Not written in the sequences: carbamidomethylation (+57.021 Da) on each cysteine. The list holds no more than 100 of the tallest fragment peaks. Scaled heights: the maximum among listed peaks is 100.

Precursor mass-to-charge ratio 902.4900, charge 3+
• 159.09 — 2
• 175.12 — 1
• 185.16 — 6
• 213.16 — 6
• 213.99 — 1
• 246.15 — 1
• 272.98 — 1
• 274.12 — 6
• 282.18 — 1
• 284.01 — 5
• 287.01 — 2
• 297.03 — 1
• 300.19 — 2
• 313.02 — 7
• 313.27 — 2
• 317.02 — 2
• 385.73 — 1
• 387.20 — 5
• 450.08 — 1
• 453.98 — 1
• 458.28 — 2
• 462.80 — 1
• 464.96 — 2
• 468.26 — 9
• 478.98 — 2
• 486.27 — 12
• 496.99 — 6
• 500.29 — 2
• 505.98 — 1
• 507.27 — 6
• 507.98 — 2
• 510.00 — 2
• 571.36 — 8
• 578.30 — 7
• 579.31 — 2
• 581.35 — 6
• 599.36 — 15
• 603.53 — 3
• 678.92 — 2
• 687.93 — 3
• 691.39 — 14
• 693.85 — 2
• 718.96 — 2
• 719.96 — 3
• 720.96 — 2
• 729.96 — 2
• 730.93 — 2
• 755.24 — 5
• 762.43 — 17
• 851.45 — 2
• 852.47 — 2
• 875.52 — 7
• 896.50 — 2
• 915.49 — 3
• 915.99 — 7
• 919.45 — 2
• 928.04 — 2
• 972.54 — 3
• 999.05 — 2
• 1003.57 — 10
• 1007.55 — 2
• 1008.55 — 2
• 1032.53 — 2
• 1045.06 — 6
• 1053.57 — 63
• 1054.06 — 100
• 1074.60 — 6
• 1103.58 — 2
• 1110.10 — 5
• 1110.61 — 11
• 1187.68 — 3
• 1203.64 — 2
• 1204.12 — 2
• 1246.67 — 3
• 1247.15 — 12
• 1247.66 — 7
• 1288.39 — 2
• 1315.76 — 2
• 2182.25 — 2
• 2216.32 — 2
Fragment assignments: y1 +R = 175.12, y2 +A = 246.15, y4 +NF = 507.27, y5 +A = 578.30, y6 +I = 691.39, y7 +A = 762.43, y8 +L = 875.52, y10 +GA = 1003.57, y11 +A = 1074.60, y12 +L = 1187.68, y13 +Q = 1315.76, y20^2+ = 1054.06, y21^2+ +I = 1110.61, y22^2+ +W = 1203.64, y23^2+ +S = 1247.15, b2 +VL = 213.16, b3 +S = 300.19, b4 +W = 486.27, b5 +I = 599.36, b17^2+ = 915.99, b18^2+ +L = 972.54, y20-H2O^2+ = 1045.06, b3-H2O = 282.18, b4-H2O = 468.26, b5-H2O = 581.35, b19-H2O^2+ = 999.05, a2 = 185.16, a4 = 458.28, a5 = 571.36, precursor-H2O^3+ = 896.50, int(SW) = 274.12, int(LSW) = 387.20, int(LSWI) = 500.29, immonium W = 159.09
Likeliest peptide: VLSWIPSNN(+0.98)HQLQLAGALAIANFAR
P(correct): 35%
Could also be: VLSWIPSN(+0.98)NHQLQLAGALAIANFAR (prob. 30%); VLSWIPSNNHQ(+0.98)LQLAGALAIANFAR (prob. 25%)
From protein: Rap1 GTPase-GDP dissociation stimulator 1 (RAP1GDS1, P52306)
Position in protein: 321-345
Species: Homo sapiens

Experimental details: The sample analysed here came from Homo sapiens. The proteins underwent trypsin digestion. Peptide fragmentation: HCD.